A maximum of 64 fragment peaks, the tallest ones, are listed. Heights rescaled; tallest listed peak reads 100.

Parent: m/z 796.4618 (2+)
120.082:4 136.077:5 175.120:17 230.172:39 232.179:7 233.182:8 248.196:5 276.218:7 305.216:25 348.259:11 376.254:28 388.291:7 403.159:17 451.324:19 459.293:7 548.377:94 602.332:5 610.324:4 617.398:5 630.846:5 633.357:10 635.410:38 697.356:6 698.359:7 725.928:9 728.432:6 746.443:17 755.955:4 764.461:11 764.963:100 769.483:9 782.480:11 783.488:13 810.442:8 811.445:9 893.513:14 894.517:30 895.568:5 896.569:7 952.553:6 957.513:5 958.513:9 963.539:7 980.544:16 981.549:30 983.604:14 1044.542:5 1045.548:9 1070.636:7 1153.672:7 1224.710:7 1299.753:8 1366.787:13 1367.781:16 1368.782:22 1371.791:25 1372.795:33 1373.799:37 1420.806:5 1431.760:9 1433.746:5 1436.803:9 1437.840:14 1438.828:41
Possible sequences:
* [TMTpro]-AM[Oxidation]SSLFSPK[TMTpro]	secure
PTMs: a TMTpro tag on the N-terminus, oxidation on M2 and a TMTpro tag on K9
Formula: C59[13C]14H120N12[15N]4O20S
Monoisotopic mass: 1590.8937 Da
Precursor error: +9.7 ppm
Source protein: Serine--tRNA ligase, cytoplasmic (Sars1, Q8C483)
Protein positions: 434-442
Taxon: Mus musculus
Observed mass: 1590.909 Da
Residues whose order the peaks leave open: M2-S3
Fragment ions: 120.08 imm(F), 305.22 cleaved tag, 348.26 a1, 376.25 b1, 451.32 y1, 459.29 b2-64, 548.38 y2, 610.32 b3, 617.40 y3-18, 633.36 b4-64, 635.41 y3, 697.36 b4, 746.44 b5-64, 764.46 precursor-64^2+, 782.48 y4, 810.44 b5, 893.51 b6-64, 895.57 y5, 957.51 b6, 980.54 b7-64, 1044.54 b7

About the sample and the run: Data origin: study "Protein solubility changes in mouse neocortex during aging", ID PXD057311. Source species: Mus musculus. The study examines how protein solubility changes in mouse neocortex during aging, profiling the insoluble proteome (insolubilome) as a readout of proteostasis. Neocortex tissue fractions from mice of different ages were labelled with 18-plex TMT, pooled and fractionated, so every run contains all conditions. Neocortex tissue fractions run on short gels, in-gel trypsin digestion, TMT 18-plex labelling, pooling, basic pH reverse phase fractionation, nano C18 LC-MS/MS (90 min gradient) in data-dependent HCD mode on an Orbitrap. Sample conditions: run type: fraction series; material: neocortex; fraction: basic pH fraction 20. The protease used was trypsin. How were the spectra acquired? On Orbitrap Exploris 480, using HCD.